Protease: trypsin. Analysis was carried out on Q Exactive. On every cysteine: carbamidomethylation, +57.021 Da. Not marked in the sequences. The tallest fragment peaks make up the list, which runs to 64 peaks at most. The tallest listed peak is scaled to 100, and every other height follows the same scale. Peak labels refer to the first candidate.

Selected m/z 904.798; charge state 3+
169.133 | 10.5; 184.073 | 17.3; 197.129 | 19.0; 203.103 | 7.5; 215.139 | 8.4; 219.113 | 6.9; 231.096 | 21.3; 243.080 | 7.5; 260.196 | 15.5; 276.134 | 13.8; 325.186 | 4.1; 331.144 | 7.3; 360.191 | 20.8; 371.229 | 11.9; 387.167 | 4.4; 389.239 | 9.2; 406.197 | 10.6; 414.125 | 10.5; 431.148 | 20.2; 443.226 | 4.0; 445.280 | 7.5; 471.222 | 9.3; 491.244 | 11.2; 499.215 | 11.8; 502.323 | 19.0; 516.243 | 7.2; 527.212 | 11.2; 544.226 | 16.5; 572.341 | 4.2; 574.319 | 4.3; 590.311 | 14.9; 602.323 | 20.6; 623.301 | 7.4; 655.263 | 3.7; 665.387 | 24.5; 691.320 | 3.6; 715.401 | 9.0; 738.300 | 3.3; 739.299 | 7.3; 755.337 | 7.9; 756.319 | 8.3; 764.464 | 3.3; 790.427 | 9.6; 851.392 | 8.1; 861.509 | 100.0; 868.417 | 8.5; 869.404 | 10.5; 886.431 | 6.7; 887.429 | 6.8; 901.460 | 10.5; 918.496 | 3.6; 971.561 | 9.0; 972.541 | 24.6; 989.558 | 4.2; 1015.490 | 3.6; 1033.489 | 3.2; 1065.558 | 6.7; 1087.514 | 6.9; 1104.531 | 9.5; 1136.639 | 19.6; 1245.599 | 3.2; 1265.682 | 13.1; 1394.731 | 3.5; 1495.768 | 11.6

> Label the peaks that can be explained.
{"260.196": "y2", "389.239": "y3", "502.323": "y4", "665.387": "y5", "764.464": "y6", "861.509": "y7", "989.558": "y8", "1136.639": "y9", "1265.682": "y10", "1394.731": "y11", "1495.768": "y12", "431.148": "b4", "544.226": "b5", "886.431": "b8", "1033.489": "b9", "1104.531": "b10", "371.229": "y3-H2O", "971.561": "y8-H2O", "972.541": "y8-NH3", "414.125": "b4-NH3", "527.212": "b5-NH3", "655.263": "b6-NH3", "755.337": "b7-H2O", "756.319": "b7-NH3", "868.417": "b8-H2O", "869.404": "b8-NH3", "1015.490": "b9-H2O", "1087.514": "b10-NH3", "516.243": "a5", "169.133": "int(PV-CO)", "197.129": "int(PV)", "203.103": "int(TE-CO)", "215.139": "int(TI)", "219.113": "int(FA)", "231.096": "int(TE)", "276.134": "int(FQ)", "325.186": "int(QPV)", "360.191": "int(PVY)", "406.197": "int(YLE)", "445.280": "int(IFAI)", "715.401": "int(PVYLEL)", "887.429": "b8 iso1"}

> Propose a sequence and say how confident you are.
SDNNIQTIFAITEEFQPVYLELK
Reliability: confident

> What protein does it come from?
Integrin beta (ITB1, C0HBK5), residues 327 to 349.

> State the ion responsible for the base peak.
You are looking at y7 at m/z 861.509, which corresponds to the last 7 residues (PVYLELK), charge 1+.